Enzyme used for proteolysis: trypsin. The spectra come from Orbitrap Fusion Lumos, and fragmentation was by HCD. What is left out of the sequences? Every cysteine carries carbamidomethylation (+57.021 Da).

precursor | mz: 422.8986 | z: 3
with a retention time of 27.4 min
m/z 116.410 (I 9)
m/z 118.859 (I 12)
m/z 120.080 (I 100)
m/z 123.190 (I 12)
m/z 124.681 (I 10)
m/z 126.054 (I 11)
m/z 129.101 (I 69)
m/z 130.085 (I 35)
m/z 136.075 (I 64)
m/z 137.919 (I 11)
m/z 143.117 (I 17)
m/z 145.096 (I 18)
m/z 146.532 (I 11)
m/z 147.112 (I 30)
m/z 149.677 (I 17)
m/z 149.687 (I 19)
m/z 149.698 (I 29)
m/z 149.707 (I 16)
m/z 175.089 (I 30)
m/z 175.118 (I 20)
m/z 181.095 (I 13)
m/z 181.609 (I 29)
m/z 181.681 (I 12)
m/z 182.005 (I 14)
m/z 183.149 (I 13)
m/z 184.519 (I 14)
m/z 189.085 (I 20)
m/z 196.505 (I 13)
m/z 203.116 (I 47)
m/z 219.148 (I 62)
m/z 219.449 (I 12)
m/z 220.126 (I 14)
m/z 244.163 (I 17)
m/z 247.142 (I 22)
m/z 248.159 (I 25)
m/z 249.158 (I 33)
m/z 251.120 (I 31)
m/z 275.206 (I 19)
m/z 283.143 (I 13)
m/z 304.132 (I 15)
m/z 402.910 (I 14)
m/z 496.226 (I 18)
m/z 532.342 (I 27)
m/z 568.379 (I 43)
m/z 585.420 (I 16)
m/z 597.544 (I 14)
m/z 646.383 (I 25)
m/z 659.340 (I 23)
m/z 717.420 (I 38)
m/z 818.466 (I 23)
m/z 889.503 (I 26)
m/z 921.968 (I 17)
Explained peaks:
y1	147.112
y2	275.206
y5	532.342
y6	646.383
y7	717.420
y8	818.466
y9	889.503
b2	247.142
y1-H2O	129.101
y1-NH3	130.085
a2	219.148
int MAT	304.132
Imm-F	120.080
Proposed peptides:
1) VFMATANGTVKK (confidence 0.99)
Molecular formula: C56H95N15O16S | Mass error: -4.9 ppm | Matched intensity: 39% | Backbone bonds with an ion: 8 of 11 | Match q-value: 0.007 | Residues the ladder does not order: V1-F2, G8-V10